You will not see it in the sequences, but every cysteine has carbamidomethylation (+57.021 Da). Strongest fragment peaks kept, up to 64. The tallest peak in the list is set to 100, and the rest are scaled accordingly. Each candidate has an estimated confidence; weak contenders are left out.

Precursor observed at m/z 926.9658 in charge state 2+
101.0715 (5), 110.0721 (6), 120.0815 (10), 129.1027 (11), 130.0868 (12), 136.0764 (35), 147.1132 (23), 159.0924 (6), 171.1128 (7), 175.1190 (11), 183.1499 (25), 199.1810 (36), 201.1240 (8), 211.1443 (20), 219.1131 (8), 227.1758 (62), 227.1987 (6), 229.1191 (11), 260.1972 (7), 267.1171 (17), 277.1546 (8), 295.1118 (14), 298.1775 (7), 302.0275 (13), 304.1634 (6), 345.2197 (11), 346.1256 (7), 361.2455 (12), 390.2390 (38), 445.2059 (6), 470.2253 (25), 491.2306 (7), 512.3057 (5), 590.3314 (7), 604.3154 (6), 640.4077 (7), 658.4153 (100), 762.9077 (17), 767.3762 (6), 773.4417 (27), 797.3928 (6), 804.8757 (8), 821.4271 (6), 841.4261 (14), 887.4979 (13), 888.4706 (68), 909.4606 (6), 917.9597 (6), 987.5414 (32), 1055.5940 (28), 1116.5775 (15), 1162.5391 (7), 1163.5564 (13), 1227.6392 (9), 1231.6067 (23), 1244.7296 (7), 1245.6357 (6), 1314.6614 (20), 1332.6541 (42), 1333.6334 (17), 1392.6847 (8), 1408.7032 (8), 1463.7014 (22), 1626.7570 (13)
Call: ILYMTDEVN(deam)DPSLTIK, 99%
Mods: deamidation on N9
Calculated monoisotopic mass: 1851.9176 Da
Cleavages seen: 12 of 15
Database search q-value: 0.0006
Organism: Homo sapiens
Neutral mass: 1851.917 Da
Residues the ladder does not order: P11-L13
What each peak is:
658.4153: y6
888.4706: y8
227.1758: b2
1332.6541: y12
390.2390: b3
199.1810: a2
136.0764: imm(Y)
987.5414: y9
773.4417: y7
1231.6067: y11
147.1132: y1
1463.7014: y13
267.1171: internal YM-CO
1116.5775: y10
295.1118: internal YM
1626.7570: y14
361.2455: y3
130.0868: y1-NH3
129.1027: y1-H2O
229.1191: internal EV
201.1240: internal SL
804.8757: y14-H2O 2+
277.1546: internal LY
640.4077: y6-H2O
260.1972: y2
298.1775: internal PSL
346.1256: internal TDE
604.3154: b5-H2O
917.9597: precursor-H2O 2+
512.3057: internal PSLTI

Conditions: The sample derives from Homo sapiens. Left ventricular myocardial biopsies from patients with aortic valve stenosis, mitral valve regurgitation and healthy donor hearts were profiled by label-free proteomics to find disease- and sex-specific protein changes. Individual samples were measured on an Orbitrap Fusion, and a pooled reference peptide mix from all groups was measured on a Q Exactive HF-X. Proteolytic enzyme: trypsin. Fragmentation was carried out by HCD.